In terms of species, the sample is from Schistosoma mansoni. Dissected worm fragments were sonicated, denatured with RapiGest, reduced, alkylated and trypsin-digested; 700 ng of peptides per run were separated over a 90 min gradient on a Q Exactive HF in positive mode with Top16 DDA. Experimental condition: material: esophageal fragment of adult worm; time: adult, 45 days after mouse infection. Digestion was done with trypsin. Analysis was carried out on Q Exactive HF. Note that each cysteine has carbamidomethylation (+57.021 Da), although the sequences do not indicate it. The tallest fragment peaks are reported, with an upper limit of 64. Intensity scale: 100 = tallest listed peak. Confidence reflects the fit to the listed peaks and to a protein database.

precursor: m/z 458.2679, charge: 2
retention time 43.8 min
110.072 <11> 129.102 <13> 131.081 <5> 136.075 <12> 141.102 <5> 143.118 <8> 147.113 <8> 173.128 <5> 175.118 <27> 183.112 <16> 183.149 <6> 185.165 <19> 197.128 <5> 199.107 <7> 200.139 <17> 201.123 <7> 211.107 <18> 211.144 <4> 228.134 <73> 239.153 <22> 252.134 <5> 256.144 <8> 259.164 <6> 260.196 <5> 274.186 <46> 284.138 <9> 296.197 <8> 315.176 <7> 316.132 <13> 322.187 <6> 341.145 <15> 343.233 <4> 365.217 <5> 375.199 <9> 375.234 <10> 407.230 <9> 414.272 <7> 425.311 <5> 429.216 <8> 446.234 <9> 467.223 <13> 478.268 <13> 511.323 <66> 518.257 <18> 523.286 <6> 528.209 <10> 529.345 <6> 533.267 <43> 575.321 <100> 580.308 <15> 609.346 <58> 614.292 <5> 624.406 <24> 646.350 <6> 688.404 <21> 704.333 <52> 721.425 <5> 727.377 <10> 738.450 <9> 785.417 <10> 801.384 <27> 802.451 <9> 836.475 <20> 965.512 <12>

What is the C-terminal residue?
Lysine, K.

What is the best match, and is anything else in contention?
LNLPAM[Oxidation]LK (very strong, 99%)

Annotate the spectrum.
147.113	y_1 +K
260.196	y_2 +L
407.230	y_3 +M[Oxidation]
478.268	y_4 +A
575.321	y_5 +P
688.404	y_6 +L
802.451	y_7 +N
228.134	b_2 +LN
129.102	y_1-18
343.233	y_3-64
414.272	y_4-64
511.323	y_5-64
624.406	y_6-64
738.450	y_7-64
785.417	y_7-17
211.107	b_2-17
200.139	a_2
316.132	PAM[Oxidation] internal
429.216	LPAM[Oxidation] internal
Apparently also in the isolation window: LTHDIFISAAER, charge 3, m/z 458.24; its peaks: y_1 175.118, y_3 375.199, y_4 446.234, b_4 467.223, y_5 533.267, b_5 580.308, y_6 646.350, b_6 727.377